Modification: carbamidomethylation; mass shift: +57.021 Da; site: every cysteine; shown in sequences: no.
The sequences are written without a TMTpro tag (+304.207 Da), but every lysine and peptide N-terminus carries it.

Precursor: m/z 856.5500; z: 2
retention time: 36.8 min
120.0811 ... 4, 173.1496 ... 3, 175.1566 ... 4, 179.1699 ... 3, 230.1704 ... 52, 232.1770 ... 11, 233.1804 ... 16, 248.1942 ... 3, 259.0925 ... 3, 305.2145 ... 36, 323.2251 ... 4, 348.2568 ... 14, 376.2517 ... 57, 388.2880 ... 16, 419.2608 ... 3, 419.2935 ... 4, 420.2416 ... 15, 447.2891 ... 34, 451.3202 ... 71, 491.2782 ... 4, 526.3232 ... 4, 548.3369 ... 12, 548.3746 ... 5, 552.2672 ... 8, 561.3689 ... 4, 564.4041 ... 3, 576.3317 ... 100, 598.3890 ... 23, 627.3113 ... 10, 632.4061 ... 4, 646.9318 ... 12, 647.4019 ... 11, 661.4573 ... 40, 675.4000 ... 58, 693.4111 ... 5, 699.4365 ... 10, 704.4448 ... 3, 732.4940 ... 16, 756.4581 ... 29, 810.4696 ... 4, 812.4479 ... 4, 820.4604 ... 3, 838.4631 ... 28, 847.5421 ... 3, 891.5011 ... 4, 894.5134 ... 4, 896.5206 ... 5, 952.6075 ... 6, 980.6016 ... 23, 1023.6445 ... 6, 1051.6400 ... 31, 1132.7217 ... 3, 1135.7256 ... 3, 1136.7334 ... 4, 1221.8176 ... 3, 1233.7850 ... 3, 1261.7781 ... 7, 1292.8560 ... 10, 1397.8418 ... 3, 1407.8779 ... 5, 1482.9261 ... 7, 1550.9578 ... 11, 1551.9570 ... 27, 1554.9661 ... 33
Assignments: 451.32 is y1 +K | 564.40 is y2 +L | 661.46 is y3 +P | 732.49 is y4 +A | 1221.82 is y6 +GK | 1292.86 is y7 +A | 646.93 is y7++ | 420.24 is b1 +D | 491.28 is b2 +A | 980.60 is b4 +GK | 1051.64 is b5 +A | 526.32 is b5++ | 1261.78 is b7 +PL | 952.61 is a4 | 1023.64 is a5 | 1233.79 is a7 | 847.54 is p-H2O++ | 561.37 is int(AGK) | 632.41 is int(AGKA) | 305.21 is intact tag
Possible sequences: {"DAGKAPLK": "almost certain, 99%"}
Precursor mass error: +2.4 ppm | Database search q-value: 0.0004 | Source protein: Filamin-B (FLNB, O75369) | Protein positions: 674-681 | Protein's organism: Homo sapiens | Neutral mass: 1711.085 Da

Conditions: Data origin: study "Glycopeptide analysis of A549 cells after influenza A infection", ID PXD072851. Protein digestion was performed with trypsin. The fragments were produced by HCD.